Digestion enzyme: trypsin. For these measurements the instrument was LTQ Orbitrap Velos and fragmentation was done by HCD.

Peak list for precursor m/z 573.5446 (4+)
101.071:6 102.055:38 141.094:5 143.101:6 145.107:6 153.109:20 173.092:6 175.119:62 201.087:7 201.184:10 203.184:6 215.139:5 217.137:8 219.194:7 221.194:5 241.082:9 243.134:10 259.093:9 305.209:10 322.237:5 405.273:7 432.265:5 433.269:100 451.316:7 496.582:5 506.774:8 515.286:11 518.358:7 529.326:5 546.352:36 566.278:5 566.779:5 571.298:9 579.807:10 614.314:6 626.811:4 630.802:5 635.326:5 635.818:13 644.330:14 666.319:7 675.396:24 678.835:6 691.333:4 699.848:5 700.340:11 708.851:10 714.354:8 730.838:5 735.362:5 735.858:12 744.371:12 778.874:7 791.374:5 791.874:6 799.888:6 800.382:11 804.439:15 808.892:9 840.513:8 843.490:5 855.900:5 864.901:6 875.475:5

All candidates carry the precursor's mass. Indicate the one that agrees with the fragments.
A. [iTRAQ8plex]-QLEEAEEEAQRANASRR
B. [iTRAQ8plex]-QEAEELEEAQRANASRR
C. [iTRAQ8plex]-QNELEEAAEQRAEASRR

The peptide is [iTRAQ8plex]-QLEEAEEEAQRANASRR (A).

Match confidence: confident, 99%
Peak annotations: 101.071 is Imm-Q; 102.055 is Imm-E; 173.092 is int. EA-CO; 175.119 is y1; 201.087 is int. EA; 215.139 is int. LE-CO; 241.082 is int. EE-H2O; 243.134 is int. LE; 259.093 is int. EE; 305.209 is intact tag; 405.273 is a1; 433.269 is b1; 496.582 is y13^3+; 506.774 is y9-NH3^2+; 515.286 is y9^2+; 518.358 is a2; 529.326 is b2-NH3; 546.352 is b2; 571.298 is y10-NH3^2+; 579.807 is y10^2+; 635.326 is y11-H2O^2+; 635.818 is y11-NH3^2+; 644.330 is y11^2+; 675.396 is b3; 699.848 is y12-H2O^2+; 700.340 is y12-NH3^2+; 708.851 is y12^2+; 735.362 is y13-H2O^2+; 735.858 is y13-NH3^2+; 744.371 is y13^2+; 799.888 is y14-H2O^2+; 804.439 is b4; 808.892 is y14^2+; 864.901 is y15-NH3^2+; 875.475 is b5